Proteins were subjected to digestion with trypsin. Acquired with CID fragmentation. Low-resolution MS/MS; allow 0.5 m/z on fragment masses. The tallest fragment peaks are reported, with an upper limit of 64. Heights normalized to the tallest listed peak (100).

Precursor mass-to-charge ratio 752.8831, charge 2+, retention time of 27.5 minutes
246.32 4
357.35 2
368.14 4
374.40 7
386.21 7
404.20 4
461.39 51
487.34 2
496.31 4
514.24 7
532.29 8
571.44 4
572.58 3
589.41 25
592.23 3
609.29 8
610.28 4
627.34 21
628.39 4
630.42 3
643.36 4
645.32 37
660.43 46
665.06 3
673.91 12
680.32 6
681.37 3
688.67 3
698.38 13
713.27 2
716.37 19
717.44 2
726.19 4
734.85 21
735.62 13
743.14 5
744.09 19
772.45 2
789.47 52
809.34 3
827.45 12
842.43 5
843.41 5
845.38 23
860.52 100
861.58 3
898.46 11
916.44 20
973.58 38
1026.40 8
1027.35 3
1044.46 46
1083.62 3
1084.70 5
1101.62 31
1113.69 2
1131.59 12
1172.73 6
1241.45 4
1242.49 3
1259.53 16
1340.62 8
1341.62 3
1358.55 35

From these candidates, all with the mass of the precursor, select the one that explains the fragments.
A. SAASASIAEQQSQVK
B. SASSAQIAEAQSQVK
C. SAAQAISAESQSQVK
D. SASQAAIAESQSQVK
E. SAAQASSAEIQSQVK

B

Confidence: firm, 99%
Identified fragments: y3 374.40 | b5-H2O 386.21 | b5 404.20 | y4 461.39 | y9^2 487.34 | b6-H2O 514.24 | b6 532.29 | y5-H2O 571.44 | y5 589.41 | b7-H2O 627.34 | y12^2 630.42 | y6-NH3 643.36 | b7 645.32 | y6 660.43 | y13^2 673.91 | b8-H2O 698.38 | b8 716.37 | b8 isotope 717.44 | precursor-H2O^2 744.09 | y7-NH3 772.45 | y7 789.47 | b9-H2O 827.45 | y8-H2O 842.43 | y8-NH3 843.41 | b9 845.38 | y8 860.52 | y8 isotope 861.58 | b10-H2O 898.46 | b10 916.44 | y9 973.58 | b11-H2O 1026.40 | b11-H2O isotope 1027.35 | b11 1044.46 | y10-H2O 1083.62 | y10 1101.62 | b12-H2O 1113.69 | b12 1131.59 | y11 1172.73 | b13 1259.53 | b14-H2O 1340.62 | b14 1358.55